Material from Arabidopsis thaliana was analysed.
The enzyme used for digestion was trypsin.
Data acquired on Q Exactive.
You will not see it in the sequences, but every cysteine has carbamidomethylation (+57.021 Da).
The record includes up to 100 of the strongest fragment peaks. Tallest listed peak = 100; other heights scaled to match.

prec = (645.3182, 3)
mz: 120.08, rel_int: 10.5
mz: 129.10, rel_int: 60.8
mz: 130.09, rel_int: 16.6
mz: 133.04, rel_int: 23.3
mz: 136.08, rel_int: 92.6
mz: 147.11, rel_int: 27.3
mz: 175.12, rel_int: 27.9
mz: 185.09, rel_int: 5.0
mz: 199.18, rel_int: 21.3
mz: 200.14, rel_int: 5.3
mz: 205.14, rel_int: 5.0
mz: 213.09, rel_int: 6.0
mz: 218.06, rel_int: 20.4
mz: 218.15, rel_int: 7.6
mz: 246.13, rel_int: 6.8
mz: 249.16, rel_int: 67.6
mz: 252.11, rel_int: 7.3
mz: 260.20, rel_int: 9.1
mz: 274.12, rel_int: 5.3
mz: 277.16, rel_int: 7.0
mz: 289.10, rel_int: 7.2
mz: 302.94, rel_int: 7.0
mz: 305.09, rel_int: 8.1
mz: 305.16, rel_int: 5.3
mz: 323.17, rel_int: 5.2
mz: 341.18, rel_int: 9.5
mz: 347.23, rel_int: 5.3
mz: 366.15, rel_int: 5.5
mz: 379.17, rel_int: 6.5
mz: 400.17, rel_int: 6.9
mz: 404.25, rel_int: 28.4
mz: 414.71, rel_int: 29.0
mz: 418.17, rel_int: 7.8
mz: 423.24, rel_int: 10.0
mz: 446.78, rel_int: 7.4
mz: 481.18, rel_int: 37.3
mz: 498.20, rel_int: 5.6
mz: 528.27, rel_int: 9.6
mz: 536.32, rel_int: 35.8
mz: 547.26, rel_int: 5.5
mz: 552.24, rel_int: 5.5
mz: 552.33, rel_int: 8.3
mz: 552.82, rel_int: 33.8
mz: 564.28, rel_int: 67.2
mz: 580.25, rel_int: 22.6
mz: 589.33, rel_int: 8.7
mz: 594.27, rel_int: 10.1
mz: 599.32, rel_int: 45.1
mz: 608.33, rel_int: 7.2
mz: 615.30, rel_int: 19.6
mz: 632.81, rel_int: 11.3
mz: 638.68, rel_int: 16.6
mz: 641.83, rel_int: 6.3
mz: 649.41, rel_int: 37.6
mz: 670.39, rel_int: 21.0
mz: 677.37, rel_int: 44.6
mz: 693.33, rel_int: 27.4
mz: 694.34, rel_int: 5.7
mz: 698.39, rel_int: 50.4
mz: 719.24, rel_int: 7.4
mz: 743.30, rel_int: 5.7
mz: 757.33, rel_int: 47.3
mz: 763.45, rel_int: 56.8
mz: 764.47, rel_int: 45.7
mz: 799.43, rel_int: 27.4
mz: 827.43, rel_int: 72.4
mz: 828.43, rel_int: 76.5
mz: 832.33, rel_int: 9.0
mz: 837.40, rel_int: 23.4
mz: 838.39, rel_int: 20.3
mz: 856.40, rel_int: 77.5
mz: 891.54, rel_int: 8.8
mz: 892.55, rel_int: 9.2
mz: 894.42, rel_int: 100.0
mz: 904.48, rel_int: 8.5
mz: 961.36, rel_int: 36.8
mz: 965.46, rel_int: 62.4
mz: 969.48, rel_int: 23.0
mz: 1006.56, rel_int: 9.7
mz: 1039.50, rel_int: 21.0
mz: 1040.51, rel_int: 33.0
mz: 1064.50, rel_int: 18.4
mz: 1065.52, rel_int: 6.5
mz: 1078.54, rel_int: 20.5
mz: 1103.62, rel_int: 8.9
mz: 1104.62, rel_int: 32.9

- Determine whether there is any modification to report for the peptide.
  Modifications to report: none.

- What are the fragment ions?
  129.10 y1-H2O
130.09 y1-NH3
133.04 Imm-C(cam)
136.08 Imm-Y
147.11 y1
249.16 a2
252.11 internal GGH
260.20 y2
277.16 b2
289.10 internal AGC
305.09 internal CGS
347.23 y3
366.15 internal GGHN
379.17 b7++
404.25 y4
418.17 internal ICGS
547.26 y5-NH3
564.28 y5
677.37 y6
757.33 b7
837.40 y7
838.39 b8-H2O
856.40 b8
894.42 y8
965.46 y9
969.48 b9
1040.51 b10
1078.54 y10

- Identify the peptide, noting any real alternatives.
  YIGGHNDVLAGCICGSLK
Chance of being right: 99%

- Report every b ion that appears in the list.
  b2, b7, b8, b9 and b10.

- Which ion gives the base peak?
  m/z 894.42 is y8: the last 8 residues (GCICGSLK), charge 1+.

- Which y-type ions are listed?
  y1, y2, y3, y4, y5, y6, y7, y8, y9 and y10.

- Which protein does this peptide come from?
  Cystathionine gamma-synthase 1, chloroplastic (CGS1, P55217), residues 380 to 397; the same sequence is also encoded elsewhere (other genes: 1).